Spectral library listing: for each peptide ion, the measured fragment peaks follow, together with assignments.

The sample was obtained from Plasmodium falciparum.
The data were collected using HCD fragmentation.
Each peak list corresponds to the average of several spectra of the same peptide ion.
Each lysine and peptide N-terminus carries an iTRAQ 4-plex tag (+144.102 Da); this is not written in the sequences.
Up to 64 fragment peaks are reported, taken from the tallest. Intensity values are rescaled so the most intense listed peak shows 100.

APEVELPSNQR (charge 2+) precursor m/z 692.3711
[110.071 21]
[129.065 8]
[136.075 7]
[145.108 20] = cleaved tag
[146.059 9]
[158.092 11] = y1-NH3
[173.516 8]
[175.118 9] = y1
[183.112 7]
[199.107 12] = internal PE-CO
[226.081 7]
[227.102 23] = internal PE
[266.112 7]
[273.202 6]
[289.210 15]
[291.215 50]
[326.169 8] = internal PEV
[340.160 8]
[400.193 8] = y3-NH3
[402.245 9]
[404.297 10]
[417.219 12] = y3
[428.274 14]
[436.231 20]
[442.241 27] = b3
[455.212 8] = internal PEVE
[474.268 8]
[476.294 21]
[488.283 8]
[491.234 9]
[504.251 7] = y4
[509.293 9]
[513.317 7] = a4
[533.787 7]
[540.303 8]
[541.311 18] = b4
[551.256 8]
[581.774 7]
[584.279 27] = y5-NH3
[601.305 100] = y5
[617.332 6]
[628.388 11]
[648.359 7]
[649.872 6]
[650.324 8]
[650.377 34]
[660.306 14]
[667.321 8]
[670.347 23] = b5
[670.874 18]
[671.363 18]
[676.353 15]
[683.367 7] = p-H2O++
[683.867 7] = p-H2O++ iso1
[684.867 11]
[703.422 14]
[714.388 47] = y6
[756.483 10]
[773.390 10]
[783.438 9] = b6
[843.430 31] = y7
[942.495 25] = y8
[1168.594 21] = y10
[1239.641 7]
Match confidence: 0.99

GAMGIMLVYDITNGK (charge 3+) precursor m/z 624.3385
[129.102 12]
[130.065 11]
[132.081 8]
[136.076 20] = imm. Y
[138.091 6]
[145.108 17] = cleaved tag
[157.096 6]
[183.149 9]
[191.081 10]
[209.103 6]
[211.144 7]
[228.182 7]
[246.193 6]
[259.144 6]
[273.168 5] = b2
[274.188 6] = y1-NH3
[291.215 100] = y1
[301.198 5]
[348.236 38] = y2
[370.226 7]
[388.231 5]
[401.263 14]
[402.246 42]
[404.209 5] = b3
[404.298 21]
[419.273 8]
[422.255 66]
[439.278 8]
[445.253 9] = y3-NH3
[457.289 5] = internal IMLV
[461.230 50] = b4
[462.279 38] = y3
[499.313 7]
[515.330 10]
[528.291 5]
[532.359 35]
[535.339 23]
[546.320 23] = a5
[556.356 15]
[563.327 67] = y4
[574.314 97] = b5
[576.309 13]
[584.311 5]
[622.371 67]
[631.427 12]
[653.372 6]
[671.384 60]
[676.411 21] = y5
[677.360 5] = a6
[705.355 76] = b6
[721.440 17]
[739.377 9]
[768.435 7]
[779.372 5]
[784.465 7]
[791.440 21] = y6
[801.483 10]
[818.439 23] = b7
[822.377 8]
[881.519 9]
[917.504 7] = b8
[931.579 10]
[940.558 9]
[954.502 8] = y7
Match confidence: 0.99

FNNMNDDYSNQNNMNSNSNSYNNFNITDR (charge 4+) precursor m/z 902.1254
[110.071 7]
[136.075 100] = imm. Y
[136.081 8]
[145.108 7] = cleaved tag
[173.517 8]
[175.108 7]
[175.120 39] = y1
[183.149 5]
[184.072 12] = internal SN-H2O
[185.056 5]
[200.139 7] = internal NI-CO
[202.083 23] = internal SN
[212.066 9]
[223.108 8] = internal YS-CO
[226.082 8]
[228.135 8] = internal NI
[229.094 27] = internal NN
[230.077 9] = internal ND
[231.060 5] = internal DD
[243.109 9] = internal NQ
[246.090 8] = internal NM
[251.102 8] = internal YS
[262.119 5] = internal NF
[273.118 5] = y2-NH3
[290.147 12] = y2
[291.217 12]
[292.179 6] = b1
[323.099 5]
[340.126 9]
[345.104 5] = internal NDD
[358.135 6]
[360.134 6] = internal NNM
[391.195 46] = y3
[405.260 6]
[406.222 10] = b2
[504.280 26] = y4
[521.267 6]
[552.278 7]
[584.291 6]
[601.295 6] = y5-NH3
[618.323 43] = y5
[651.307 29] = b4
[682.351 6]
[744.304 7]
[761.918 6]
[762.418 22]
[765.337 8]
[765.394 22] = y6
[775.379 6]
[775.885 7]
[857.463 15]
[879.437 27] = y7
[880.366 15]
[891.451 7]
[969.452 7]
[976.455 11] = y8-NH3
[978.378 10] = b7-NH3
[993.482 40] = y8
[995.401 58] = b7
[1130.475 6] = a8
[1156.545 14] = y9
[1158.462 13] = b8
[1227.485 5] = b9-H2O
[1243.572 11] = y10
Match confidence: 0.99